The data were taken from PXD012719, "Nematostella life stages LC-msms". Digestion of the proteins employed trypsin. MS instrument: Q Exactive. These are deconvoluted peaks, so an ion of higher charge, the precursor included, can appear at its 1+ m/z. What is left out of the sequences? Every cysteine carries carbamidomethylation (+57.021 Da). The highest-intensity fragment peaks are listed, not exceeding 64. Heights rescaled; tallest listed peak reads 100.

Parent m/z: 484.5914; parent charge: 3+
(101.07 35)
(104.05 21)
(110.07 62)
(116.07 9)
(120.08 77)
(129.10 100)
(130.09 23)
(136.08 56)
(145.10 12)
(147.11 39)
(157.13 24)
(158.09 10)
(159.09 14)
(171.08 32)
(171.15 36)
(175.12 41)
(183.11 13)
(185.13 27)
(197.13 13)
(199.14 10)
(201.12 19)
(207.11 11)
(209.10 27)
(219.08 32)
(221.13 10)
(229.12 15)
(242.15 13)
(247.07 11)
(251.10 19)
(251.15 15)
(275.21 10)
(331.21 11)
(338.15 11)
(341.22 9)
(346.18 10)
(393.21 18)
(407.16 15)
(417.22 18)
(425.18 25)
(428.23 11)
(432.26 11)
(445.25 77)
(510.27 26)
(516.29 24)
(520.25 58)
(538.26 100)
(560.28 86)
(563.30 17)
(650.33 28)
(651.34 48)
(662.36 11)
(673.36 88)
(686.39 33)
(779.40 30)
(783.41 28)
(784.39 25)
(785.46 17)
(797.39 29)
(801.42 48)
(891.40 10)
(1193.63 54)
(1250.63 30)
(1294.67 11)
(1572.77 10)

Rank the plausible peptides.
{"HAESLLQLDNGVR": "99%"}

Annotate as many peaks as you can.
* 175.12 = y1 +R
* 331.21 = y3 +GV
* 445.25 = y4 +N
* 560.28 = y5 +D
* 673.36 = y6 +L
* 801.42 = y7 +Q
* 209.10 = b2 +HA
* 338.15 = b3 +E
* 425.18 = b4 +S
* 538.26 = b5 +L
* 651.34 = b6 +L
* 779.40 = b7 +Q
* 158.09 = y1-NH3
* 428.23 = y4-NH3
* 783.41 = y7-H2O
* 784.39 = y7-NH3
* 407.16 = b4-H2O
* 520.25 = b5-H2O
* 510.27 = a5
* 183.11 = int SL-H2O
* 201.12 = int SL
* 229.12 = int LD
* 242.15 = int LQ
* 101.07 = Imm-Q
* 110.07 = Imm-H

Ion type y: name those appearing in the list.
y1, y3, y4, y5, y6 and y7.

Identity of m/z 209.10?
m/z 209.10 represents b2, namely the first 2 residues (HA), charge 1+.

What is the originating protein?
Ubiquitin carboxyl-terminal hydrolase (NEMVEDRAFT_v1g78936, A7REZ3), residues 153 to 165.

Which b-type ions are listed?
b2, b3, b4, b5, b6 and b7.